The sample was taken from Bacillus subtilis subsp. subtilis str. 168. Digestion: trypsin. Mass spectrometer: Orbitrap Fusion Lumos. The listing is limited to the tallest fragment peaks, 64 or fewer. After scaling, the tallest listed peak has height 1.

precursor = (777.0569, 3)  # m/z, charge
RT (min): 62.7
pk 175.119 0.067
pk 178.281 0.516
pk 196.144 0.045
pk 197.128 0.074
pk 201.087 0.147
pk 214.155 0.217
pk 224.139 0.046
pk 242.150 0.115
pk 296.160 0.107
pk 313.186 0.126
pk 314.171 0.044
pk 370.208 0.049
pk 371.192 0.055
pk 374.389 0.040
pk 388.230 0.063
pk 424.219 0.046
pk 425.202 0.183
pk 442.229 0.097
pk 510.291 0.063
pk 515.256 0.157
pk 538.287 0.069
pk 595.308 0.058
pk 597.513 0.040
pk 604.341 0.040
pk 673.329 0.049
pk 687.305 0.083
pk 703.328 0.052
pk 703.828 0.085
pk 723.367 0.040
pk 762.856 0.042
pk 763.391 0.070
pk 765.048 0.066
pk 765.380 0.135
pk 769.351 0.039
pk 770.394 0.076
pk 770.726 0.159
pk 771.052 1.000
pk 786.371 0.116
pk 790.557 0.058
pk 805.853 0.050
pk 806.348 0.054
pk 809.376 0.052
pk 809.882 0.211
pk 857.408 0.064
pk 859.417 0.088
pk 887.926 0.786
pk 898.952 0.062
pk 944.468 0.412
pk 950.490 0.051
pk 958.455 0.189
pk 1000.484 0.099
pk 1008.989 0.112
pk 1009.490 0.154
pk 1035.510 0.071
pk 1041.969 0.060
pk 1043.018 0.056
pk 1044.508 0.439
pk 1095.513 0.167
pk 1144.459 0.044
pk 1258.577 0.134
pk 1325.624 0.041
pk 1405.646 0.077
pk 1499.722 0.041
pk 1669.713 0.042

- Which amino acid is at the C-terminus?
  R, that is, arginine.

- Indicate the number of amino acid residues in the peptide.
  Residues: 21.

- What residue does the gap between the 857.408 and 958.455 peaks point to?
  The gap is 101.047, which matches threonine (T), residue mass 101.048.

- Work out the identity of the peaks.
  - 175.119: y1+ +R
- 515.256: y4+ +NPE
- 687.305: y6+ +GD
- 786.371: y7+ +V
- 857.408: y8+ +A
- 958.455: y9+ +T
- 1095.513: y10+ +H
- 1258.577: y11+ +Y
- 1405.646: y12+ +F
- 703.328: y12++
- 809.882: y14++ +NV
- 859.417: y15++ +V
- 887.926: y16++ +G
- 944.468: y17++ +I
- 1008.989: y18++ +E
- 1044.508: y19++ +A
- 242.150: b2+ +QL
- 313.186: b3+ +A
- 442.229: b4+ +E
- 769.351: y7-NH3+
- 1000.484: y18-NH3++
- 1035.510: y19-H2O++
- 224.139: b2-H2O+
- 296.160: b3-NH3+
- 424.219: b4-H2O+
- 425.202: b4-NH3+
- 538.287: b5-NH3+
- 595.308: b6-NH3+
- 763.391: b14-H2O++
- 898.952: b17-H2O++
- 214.155: a2+
- 771.052: p-H2O+++
- 201.087: int AE
- 314.171: int LAE
- 370.208: int GVNV
- 371.192: int AEIG
- 703.828: y12++ 13C
- 1009.490: y18++ 13C

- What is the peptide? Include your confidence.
  - QLAEIGVNVFYHTAVGDNPER, probability 99%

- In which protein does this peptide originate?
  Putative competence-damage inducible protein (cinA, P46323), residues 32 to 52.

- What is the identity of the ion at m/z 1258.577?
  m/z 1258.577 corresponds to y11+, i.e. the last 11 residues (YHTAVGDNPER), charge 1+.

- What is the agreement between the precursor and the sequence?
  Taking 777.0572 as the calculated m/z, the error equals -0.4 ppm.